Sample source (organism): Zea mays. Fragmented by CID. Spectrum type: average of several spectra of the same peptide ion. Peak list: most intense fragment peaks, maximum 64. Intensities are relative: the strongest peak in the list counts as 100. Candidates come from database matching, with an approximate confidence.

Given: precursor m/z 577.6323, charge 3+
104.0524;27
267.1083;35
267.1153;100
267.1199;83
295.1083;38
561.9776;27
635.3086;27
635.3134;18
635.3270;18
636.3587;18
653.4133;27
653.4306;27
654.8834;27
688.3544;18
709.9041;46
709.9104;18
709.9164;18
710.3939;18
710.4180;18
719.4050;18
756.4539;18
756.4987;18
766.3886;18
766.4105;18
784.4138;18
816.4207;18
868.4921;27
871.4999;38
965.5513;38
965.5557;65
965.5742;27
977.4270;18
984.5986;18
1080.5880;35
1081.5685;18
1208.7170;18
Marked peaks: 653.4133 y5; 868.4921 y7; 965.5513 y8; 1080.5880 y9; 295.1083 b2; 977.4270 b8; 636.3587 y5-NH3; 709.9041 y12-H2O++; 710.3939 y12-NH3++; 267.1153 a2; 104.0524 Imm-M
Putative peptide: MYEVKDPNTIFVFK
Reliability: probable, 90%
Runners-up: n/a
Modifications: none; Formula: C82H123N17O22S; Calculated mass: 1729.8749 Da; Matched intensity: 38%; Backbone bonds with an ion: 6 of 13; Residues whose order the peaks leave open: M1-Y2, E3-K5, I10-K14